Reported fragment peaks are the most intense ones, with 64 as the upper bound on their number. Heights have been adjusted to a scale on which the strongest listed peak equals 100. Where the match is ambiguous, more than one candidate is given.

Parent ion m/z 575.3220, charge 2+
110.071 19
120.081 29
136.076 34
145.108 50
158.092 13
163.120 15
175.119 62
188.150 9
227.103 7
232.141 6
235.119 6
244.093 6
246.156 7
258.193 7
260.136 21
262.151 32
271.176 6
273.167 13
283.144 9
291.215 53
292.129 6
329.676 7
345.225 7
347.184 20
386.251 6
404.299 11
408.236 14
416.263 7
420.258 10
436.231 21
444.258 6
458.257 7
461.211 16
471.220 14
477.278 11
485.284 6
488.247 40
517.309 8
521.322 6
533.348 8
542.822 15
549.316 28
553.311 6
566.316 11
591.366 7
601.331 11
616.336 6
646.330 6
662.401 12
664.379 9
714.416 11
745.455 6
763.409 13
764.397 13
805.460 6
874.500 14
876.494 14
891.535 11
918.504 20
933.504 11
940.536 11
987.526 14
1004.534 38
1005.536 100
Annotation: 120.081 (F immonium), 145.108 (whole tag), 158.092 (y1-NH3), 175.119 (y1), 232.141 (b1), 262.151 (y2), 408.236 (a3), 436.231 (b3), 471.220 (y4-NH3), 488.247 (y4), 521.322 (a4), 549.316 (b4), 566.316 (precursor-H2O^2), 601.331 (y5), 662.401 (b5), 714.416 (y6), 918.504 (y8)
Sequence: (+144.10)-SGFLLPESR
Match confidence: 0.99
Mods: an iTRAQ 4-plex tag on the N-terminus | Monoisotopic mass: 1148.6312 Da | Intensity explained: 37% | Cleavages seen: 6 of 8 | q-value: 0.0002 | Protein match: Mast cell carboxypeptidase A (Cpa3, P15089) | Order not fixed by the main ion series: G2-F3, P6-E7

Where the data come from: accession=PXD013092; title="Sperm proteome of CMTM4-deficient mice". The sample originates from Mus musculus. Sample conditions: material: sperm; itraq mix: Cmtm4 knockout and wild type. Proteolysis was carried out with trypsin. The experiment used Q Exactive as its mass spectrometer.